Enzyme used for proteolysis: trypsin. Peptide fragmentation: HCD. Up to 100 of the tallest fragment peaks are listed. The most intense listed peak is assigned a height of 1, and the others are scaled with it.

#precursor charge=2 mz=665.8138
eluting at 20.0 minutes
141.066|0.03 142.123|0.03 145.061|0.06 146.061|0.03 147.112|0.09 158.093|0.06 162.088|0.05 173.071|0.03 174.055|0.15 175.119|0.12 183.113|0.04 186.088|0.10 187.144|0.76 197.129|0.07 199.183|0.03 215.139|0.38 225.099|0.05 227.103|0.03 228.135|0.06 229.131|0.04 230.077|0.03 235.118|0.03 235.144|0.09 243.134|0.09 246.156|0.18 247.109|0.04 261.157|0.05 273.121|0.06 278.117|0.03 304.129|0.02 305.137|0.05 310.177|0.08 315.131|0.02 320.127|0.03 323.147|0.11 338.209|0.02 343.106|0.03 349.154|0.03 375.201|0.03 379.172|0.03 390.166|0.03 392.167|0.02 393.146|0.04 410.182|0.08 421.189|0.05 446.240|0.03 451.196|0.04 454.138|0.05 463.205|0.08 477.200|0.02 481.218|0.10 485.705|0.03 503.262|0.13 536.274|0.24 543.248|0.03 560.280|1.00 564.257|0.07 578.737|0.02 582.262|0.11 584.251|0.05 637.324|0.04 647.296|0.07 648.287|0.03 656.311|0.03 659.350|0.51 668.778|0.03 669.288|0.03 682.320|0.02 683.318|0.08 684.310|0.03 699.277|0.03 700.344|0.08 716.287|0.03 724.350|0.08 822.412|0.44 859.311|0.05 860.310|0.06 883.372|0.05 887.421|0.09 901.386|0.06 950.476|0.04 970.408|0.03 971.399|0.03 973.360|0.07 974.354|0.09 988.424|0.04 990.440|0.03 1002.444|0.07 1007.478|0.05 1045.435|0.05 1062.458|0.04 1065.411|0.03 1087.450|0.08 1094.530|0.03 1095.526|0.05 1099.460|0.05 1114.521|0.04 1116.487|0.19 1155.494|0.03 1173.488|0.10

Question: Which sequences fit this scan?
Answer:
#1 TINDYSTPEYK | very strong, 99%

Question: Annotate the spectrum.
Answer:
m/z 147.112: y1
m/z 187.144: a2
m/z 197.129: b2-18
m/z 215.139: b2
m/z 310.177: y2
m/z 390.166: PEY internal
m/z 536.274: y4
m/z 637.324: y5
m/z 724.350: y6
m/z 887.421: y7
m/z 1002.444: y8
m/z 1099.460: y9-17
m/z 1116.487: y9

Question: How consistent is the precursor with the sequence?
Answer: Against the calculated m/z of 665.8117, the error is +3.1 ppm.